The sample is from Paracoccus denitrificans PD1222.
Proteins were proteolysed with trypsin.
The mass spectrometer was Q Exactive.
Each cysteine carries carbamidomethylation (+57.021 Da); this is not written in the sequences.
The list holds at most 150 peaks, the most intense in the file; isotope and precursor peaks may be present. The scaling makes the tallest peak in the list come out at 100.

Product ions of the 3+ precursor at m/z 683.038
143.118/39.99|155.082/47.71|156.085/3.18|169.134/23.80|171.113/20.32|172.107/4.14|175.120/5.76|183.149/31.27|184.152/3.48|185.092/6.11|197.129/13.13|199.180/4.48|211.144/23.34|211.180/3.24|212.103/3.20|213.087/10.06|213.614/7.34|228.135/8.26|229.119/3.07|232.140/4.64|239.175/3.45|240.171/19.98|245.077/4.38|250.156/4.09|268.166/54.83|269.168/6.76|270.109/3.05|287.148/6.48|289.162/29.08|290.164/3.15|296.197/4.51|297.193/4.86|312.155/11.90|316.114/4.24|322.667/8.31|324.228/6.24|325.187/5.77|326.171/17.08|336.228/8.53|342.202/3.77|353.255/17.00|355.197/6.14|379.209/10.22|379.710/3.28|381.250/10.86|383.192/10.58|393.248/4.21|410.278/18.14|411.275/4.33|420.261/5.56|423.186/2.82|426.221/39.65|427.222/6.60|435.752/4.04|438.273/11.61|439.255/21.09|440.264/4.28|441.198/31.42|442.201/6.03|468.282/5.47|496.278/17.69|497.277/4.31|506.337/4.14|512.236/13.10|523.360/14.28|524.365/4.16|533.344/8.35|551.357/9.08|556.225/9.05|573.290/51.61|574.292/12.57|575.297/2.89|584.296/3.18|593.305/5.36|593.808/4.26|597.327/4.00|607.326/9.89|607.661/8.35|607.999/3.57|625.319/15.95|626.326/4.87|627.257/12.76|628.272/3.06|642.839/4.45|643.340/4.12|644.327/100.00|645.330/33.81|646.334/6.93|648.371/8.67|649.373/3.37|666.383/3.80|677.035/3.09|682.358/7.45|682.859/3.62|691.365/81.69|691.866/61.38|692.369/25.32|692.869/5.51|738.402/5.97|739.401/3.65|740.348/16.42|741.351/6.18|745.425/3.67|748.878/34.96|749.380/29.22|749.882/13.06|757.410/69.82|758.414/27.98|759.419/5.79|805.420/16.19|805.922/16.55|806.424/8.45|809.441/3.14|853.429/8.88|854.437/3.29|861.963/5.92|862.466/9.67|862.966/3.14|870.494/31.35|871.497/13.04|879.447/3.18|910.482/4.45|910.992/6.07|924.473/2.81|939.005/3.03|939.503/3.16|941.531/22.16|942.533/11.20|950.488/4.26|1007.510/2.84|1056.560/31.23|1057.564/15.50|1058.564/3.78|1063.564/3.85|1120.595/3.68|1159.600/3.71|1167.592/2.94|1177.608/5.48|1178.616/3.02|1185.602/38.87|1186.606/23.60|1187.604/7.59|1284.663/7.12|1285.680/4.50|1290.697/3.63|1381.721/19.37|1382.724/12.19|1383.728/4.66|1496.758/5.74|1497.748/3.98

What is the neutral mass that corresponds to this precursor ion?
That works out to 2046.092 Da: (m/z − 1.00728) × 3.

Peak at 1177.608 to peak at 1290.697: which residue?
A residue mass of 113.084, that of leucine or isoleucine (L/I), matches the observed gap of 113.089.

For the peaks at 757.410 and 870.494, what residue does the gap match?
Observed 113.084, residue mass 113.084, matched to leucine or isoleucine (L/I).

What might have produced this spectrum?
GLGPLLDPVEDALIAFHGGR [0.99]

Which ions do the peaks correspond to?
143.118 a2
155.082 GP internal
156.085 GP internal isotope
169.134 PV-CO internal
171.113 b2
175.120 y1
183.149 PL-CO internal
184.152 PL-CO internal isotope
185.092 DP-CO internal
197.129 PV internal
211.144 PL internal
213.087 DP internal
213.614 y4++
228.135 b3
229.119 LD internal
232.140 y2
245.077 ED internal
268.166 LGP internal
269.168 LGP internal isotope
287.148 y5++
289.162 y3
290.164 y3 isotope
297.193 a4
312.155 DPV internal
316.114 EDA internal
322.667 y6++
324.228 PLL internal
325.187 b4
326.171 LDP internal
342.202 LLD internal
379.209 y7++
379.710 y7++ isotope
381.250 LGPL internal
410.278 a5
420.261 b5-H2O
426.221 y4
427.222 y4 isotope
435.752 y8++
438.273 b5
439.255 PLLD internal
441.198 DPVE internal
442.201 DPVE internal isotope
512.236 PVEDA internal
523.360 a6
524.365 a6 isotope
533.344 b6-H2O
551.357 b6
573.290 y5
574.292 y5 isotope
575.297 y5 2nd isotope
584.296 y11-H2O++
593.305 y11++
593.808 y11++ isotope
607.326 y17+++
607.661 y17+++ isotope
607.999 y17+++ 2nd isotope
625.319 PVEDAL internal
626.326 PVEDAL internal isotope
642.839 y12++
643.340 y12++ isotope
644.327 y6
645.330 y6 isotope
646.334 y6 2nd isotope
648.371 b7-H2O
649.373 b7-H2O isotope
666.383 b7
677.035 prec-H2O+++
691.365 y13++
691.866 y13++ isotope
692.369 y13++ 2nd isotope
692.869 y13++ 3rd isotope
745.425 b8-H2O
748.878 y14++
749.380 y14++ isotope
749.882 y14++ 2nd isotope
757.410 y7
758.414 y7 isotope
759.419 y7 2nd isotope
805.420 y15++
805.922 y15++ isotope
806.424 y15++ 2nd isotope
861.963 y16++
862.466 y16++ isotope
862.966 y16++ 2nd isotope
870.494 y8
871.497 y8 isotope
910.482 y17++
910.992 y17++ isotope
939.005 y18++
939.503 y18++ isotope
941.531 y9
942.533 y9 isotope
1056.560 y10
1057.564 y10 isotope
1058.564 y10 2nd isotope
1159.600 b12-H2O
1167.592 y11-H2O
1177.608 b12
1178.616 b12 isotope
1185.602 y11
1186.606 y11 isotope
1187.604 y11 2nd isotope
1284.663 y12
1290.697 b13
1381.721 y13
1382.724 y13 isotope
1383.728 y13 2nd isotope
1496.758 y14